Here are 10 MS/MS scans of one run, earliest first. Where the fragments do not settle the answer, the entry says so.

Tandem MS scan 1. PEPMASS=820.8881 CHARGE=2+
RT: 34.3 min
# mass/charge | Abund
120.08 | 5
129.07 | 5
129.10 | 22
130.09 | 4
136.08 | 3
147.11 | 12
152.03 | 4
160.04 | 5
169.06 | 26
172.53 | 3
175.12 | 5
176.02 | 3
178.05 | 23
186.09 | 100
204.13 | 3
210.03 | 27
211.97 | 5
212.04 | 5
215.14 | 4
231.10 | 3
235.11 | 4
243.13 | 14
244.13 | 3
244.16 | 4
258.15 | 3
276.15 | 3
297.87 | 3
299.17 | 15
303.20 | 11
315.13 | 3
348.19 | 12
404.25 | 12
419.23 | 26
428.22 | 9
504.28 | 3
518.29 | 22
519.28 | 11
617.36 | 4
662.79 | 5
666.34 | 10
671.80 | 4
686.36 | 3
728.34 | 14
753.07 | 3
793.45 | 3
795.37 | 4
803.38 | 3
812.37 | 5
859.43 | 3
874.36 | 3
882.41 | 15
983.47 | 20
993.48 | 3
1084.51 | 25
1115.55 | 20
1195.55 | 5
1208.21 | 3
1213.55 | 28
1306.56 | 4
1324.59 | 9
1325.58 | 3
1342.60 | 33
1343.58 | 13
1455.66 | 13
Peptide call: not identified

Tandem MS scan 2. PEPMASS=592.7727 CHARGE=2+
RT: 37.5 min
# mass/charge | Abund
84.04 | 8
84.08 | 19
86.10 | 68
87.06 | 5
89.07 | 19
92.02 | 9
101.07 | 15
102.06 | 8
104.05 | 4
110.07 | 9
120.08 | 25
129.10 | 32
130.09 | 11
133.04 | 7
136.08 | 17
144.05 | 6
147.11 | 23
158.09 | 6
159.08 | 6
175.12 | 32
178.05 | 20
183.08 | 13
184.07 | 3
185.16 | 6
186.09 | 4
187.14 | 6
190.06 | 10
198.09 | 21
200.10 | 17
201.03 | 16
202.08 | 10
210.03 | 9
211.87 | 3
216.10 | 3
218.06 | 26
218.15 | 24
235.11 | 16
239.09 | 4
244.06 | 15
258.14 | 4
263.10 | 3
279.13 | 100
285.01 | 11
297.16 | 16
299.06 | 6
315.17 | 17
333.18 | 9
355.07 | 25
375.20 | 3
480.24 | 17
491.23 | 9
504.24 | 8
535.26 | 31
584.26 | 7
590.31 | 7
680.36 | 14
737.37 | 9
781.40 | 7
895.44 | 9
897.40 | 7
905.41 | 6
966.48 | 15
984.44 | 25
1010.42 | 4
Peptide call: AQSC[+57.0215]FVNAMR isolated at M+1
P(correct): 99%
Calculated monoisotopic mass: 1182.5274 Da
Order not shown by the fragments: A1-Q2, N7-M9
Assigned peaks: 84.04 -> imm. Q-NH3, 87.06 -> imm. N, 101.07 -> imm. Q, 104.05 -> imm. M, 120.08 -> imm. F, 133.04 -> imm. C(cam), 158.09 -> y1-NH3, 175.12 -> y1, 183.08 -> b2-NH3, 200.10 -> b2, 491.23 -> y4, 590.31 -> y5, 737.37 -> y6, 897.40 -> y7, 984.44 -> y8

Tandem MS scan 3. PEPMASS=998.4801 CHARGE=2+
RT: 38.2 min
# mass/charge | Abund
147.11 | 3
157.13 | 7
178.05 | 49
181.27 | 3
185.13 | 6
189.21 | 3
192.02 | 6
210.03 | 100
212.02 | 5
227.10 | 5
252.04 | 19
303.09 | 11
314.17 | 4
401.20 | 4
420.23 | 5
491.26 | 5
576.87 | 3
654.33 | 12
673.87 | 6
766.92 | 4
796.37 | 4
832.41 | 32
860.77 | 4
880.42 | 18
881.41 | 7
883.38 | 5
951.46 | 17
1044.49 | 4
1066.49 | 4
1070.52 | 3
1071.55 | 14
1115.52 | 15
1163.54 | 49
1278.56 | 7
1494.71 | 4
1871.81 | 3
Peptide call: ALESTSKDPDAPEYAC[+57.0215]IK isolated at M+1
P(correct): 99%
Calculated monoisotopic mass: 1993.9303 Da
Order not shown by the fragments: A1-L2, T5-K7, P12-E13, C16-I17
Assigned peaks: 147.11 -> y1, 157.13 -> a2, 185.13 -> b2, 227.10 -> internal PE, 314.17 -> b3, 401.20 -> b4, 420.23 -> y3, 491.26 -> y4, 654.33 -> y5, 832.41 -> b8, 880.42 -> y7, 951.46 -> y8, 1044.49 -> b10, 1066.49 -> y9, 1115.52 -> b11, 1163.54 -> y10, 1278.56 -> y11

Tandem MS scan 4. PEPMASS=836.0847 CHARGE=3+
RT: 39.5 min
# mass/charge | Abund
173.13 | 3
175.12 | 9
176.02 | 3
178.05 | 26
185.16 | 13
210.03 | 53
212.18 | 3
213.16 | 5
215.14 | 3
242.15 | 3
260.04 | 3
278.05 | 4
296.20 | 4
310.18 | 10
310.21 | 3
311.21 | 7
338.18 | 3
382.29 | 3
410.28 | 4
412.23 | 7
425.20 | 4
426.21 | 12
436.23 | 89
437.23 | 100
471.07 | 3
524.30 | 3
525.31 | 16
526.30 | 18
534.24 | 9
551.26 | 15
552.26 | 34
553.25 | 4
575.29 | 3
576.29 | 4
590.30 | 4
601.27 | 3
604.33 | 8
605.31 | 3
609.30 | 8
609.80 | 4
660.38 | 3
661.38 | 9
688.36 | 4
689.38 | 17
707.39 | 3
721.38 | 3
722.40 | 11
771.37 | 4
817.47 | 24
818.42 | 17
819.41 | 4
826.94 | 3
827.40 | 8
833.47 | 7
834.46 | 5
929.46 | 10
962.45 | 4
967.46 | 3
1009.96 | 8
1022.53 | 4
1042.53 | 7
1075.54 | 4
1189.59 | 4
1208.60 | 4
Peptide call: IVISATHDEHNVNLSGESNLNNK isolated at M+1
P(correct): 65%
Assigned peaks: 185.16 -> a2, 213.16 -> b2, 609.30 -> b11^2, 818.42 -> y7, 962.45 -> y9, 1075.54 -> y10, 1189.59 -> y11

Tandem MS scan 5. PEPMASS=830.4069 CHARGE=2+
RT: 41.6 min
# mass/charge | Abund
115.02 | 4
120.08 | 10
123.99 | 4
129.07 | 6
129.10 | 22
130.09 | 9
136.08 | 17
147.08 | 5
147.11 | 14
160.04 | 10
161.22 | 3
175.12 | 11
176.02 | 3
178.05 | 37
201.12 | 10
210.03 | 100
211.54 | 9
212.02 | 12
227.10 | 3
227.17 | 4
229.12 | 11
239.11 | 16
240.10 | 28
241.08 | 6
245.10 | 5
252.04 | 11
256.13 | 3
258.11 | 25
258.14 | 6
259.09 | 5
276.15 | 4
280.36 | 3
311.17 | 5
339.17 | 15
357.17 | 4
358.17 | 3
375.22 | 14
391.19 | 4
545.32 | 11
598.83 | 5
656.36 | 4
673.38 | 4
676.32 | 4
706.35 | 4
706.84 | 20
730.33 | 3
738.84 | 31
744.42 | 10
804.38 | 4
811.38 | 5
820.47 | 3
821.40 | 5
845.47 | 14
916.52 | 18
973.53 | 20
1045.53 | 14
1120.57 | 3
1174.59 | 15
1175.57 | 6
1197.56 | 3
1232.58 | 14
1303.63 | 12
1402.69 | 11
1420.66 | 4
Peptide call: no reliable match

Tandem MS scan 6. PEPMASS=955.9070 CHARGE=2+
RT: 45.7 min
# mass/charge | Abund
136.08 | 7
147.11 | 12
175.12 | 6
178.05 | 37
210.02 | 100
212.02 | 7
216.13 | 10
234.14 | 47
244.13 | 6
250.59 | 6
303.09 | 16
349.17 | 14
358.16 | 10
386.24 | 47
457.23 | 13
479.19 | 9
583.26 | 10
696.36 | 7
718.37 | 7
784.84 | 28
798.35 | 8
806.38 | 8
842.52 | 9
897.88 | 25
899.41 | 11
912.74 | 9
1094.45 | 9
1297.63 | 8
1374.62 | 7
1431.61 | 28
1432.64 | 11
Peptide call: DPEHGGMTWTSQYADSK isolated at M+1
P(correct): 99%
Calculated monoisotopic mass: 1908.7948 Da
Order not shown by the fragments: P2-E3, G6-W9, S11-Q12, Y13-A14
Assigned peaks: 136.08 -> imm. Y, 147.11 -> y1, 216.13 -> y2-H2O, 234.14 -> y2, 349.17 -> y3, 479.19 -> b4, 583.26 -> y5, 784.84 -> y14^2, 798.35 -> y7, 897.88 -> y16^2, 899.41 -> y8, 1094.45 -> b10-H2O, 1374.62 -> y12, 1431.61 -> y13

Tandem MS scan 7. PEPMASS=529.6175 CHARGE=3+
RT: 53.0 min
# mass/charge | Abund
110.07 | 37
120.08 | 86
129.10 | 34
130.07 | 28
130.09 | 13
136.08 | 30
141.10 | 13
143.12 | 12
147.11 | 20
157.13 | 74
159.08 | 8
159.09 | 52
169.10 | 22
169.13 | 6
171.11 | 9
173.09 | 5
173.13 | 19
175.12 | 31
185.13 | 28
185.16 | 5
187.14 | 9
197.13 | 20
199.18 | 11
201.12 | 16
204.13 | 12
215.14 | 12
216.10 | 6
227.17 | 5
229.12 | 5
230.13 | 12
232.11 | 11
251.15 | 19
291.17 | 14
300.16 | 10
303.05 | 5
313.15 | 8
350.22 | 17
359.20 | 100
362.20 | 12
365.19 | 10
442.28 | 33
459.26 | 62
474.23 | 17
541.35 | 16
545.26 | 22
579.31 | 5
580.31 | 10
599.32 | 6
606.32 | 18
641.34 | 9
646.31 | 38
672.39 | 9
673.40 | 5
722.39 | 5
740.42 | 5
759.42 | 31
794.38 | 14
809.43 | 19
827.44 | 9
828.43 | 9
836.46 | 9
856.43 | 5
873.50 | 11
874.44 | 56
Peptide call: IVHFGSVSLTADPSR isolated at M+1
P(correct): 99%
Calculated monoisotopic mass: 1584.8260 Da
Order not shown by the fragments: I1-H3, F4-S6, P13-S14
Assigned peaks: 110.07 -> imm. H, 120.08 -> imm. F, 175.12 -> y1, 185.16 -> a2, 350.22 -> b3, 359.20 -> y3, 474.23 -> y4, 545.26 -> y5, 641.34 -> b6, 646.31 -> y6, 722.39 -> b7-H2O, 740.42 -> b7, 809.43 -> b8-H2O, 827.44 -> b8, 828.43 -> y8-H2O

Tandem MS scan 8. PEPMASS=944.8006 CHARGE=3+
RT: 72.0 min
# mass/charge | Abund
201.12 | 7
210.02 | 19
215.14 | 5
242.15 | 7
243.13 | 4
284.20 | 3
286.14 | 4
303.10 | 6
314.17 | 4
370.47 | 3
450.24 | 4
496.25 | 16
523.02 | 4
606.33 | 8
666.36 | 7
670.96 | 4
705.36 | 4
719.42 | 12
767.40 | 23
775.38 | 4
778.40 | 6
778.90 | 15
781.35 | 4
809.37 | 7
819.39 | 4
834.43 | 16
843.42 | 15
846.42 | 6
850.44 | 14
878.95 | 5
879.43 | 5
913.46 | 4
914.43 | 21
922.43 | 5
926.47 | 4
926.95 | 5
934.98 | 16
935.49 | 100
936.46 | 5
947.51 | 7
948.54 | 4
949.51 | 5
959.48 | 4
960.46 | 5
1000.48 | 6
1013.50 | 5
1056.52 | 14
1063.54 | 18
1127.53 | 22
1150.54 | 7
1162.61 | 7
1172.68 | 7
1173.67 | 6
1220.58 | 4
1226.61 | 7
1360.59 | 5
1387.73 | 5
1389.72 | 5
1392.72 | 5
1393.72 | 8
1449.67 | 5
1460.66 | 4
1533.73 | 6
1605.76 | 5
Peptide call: AGLEGYEVGKETELGAVNVM[+15.9949]TGIYTGR isolated at M+2
P(correct): 85%
Competing matches: AGLEGYEVGKETELGAVN[+0.9840]VM[+15.9949]TGIYTGR isolated at M+1 (5%)
A deamidated peptide is hard to tell from a heavier isotope of the unmodified one.
Calculated monoisotopic mass: 2829.3855 Da
Order not shown by the fragments: A1-L3, E4-V8, G9-G15, V17-N18, G22-I23, Y24-R27
Assigned peaks, taking the likeliest candidate: 242.15 -> b3, 496.25 -> y4, 666.36 -> y6, 767.40 -> y7, 819.39 -> b8, 843.42 -> b17-H2O^2, 850.44 -> y8-CH4SO, 914.43 -> y8, 1013.50 -> y9, 1063.54 -> y10-CH4SO, 1162.61 -> y11-CH4SO, 1226.61 -> y11, 1533.73 -> b15

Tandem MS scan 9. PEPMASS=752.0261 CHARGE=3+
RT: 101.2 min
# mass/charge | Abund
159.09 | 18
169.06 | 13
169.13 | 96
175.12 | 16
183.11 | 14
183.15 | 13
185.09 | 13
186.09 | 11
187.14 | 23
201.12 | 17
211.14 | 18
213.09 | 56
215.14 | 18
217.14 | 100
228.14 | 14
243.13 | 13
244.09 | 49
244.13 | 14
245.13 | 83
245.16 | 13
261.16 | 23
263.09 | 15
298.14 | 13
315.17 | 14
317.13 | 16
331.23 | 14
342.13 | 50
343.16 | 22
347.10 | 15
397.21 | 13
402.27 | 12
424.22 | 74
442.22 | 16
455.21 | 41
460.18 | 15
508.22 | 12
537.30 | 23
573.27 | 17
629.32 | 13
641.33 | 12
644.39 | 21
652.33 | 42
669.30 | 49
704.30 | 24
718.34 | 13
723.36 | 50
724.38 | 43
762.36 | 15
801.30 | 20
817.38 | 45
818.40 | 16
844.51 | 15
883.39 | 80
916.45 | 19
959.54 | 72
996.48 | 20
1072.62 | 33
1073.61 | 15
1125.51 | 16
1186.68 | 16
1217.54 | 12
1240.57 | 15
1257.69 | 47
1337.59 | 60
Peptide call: AGDVVMMLVPDELC[+57.0215]ADIYNK isolated at M+1
P(correct): 99%
Calculated monoisotopic mass: 2252.0527 Da
Order not shown by the fragments: A1-D3, V5-M6, N19-K20
Assigned peaks: 244.09 -> b3, 244.13 -> y2-NH3, 261.16 -> y2, 315.17 -> a4, 342.13 -> internal PDE, 343.16 -> b4, 347.10 -> internal C[+57.0215]AD, 424.22 -> y3, 455.21 -> internal PDEL, 460.18 -> internal LC[+57.0215]AD, 537.30 -> y4, 573.27 -> b6, 652.33 -> y5, 669.30 -> y11^2, 704.30 -> b7, 723.36 -> y6, 817.38 -> b8, 883.39 -> y7, 916.45 -> b9, 996.48 -> y8, 1125.51 -> y9, 1240.57 -> y10, 1337.59 -> y11

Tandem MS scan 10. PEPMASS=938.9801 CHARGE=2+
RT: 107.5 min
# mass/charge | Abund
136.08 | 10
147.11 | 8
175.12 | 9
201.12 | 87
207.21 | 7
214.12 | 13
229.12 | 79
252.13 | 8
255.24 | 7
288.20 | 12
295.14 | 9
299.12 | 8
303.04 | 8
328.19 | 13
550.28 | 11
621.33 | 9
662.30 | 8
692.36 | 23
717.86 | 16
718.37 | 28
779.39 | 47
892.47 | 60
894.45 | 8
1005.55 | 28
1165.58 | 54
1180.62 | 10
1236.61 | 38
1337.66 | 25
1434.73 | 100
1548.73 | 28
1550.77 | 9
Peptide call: DIVNPTAC[+57.0215]ILSAAMMLR isolated at M+1
P(correct): 98%
Calculated monoisotopic mass: 1874.9416 Da
Order not shown by the fragments: D1-I2
Assigned peaks: 175.12 -> y1, 201.12 -> a2, 214.12 -> internal VN, 229.12 -> b2, 288.20 -> y2, 328.19 -> b3, 550.28 -> y4, 621.33 -> y5, 692.36 -> y6, 717.86 -> y13^2, 718.37 -> y13^2 M+1, 779.39 -> y7, 892.47 -> y8, 1005.55 -> y9, 1165.58 -> y10, 1236.61 -> y11, 1337.66 -> y12, 1434.73 -> y13, 1548.73 -> y14

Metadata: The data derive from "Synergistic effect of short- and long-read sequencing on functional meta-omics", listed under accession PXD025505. The study compares short-read, long-read and hybrid metagenomic assemblies for gene and protein prediction. For one human fecal sample from a healthy volunteer, metatranscriptomic and metaproteomic data were used to check the metagenome-based protein predictions. The single metaproteomic run is searched against the predicted protein databases. Recorded for this sample: organism: human gut metagenome; material: feces; clinical group: healthy; extract: protein fraction from sequential DNA/RNA/protein extraction, in-gel tryptic digest. Cleaved with trypsin. MS used: Q Exactive HF.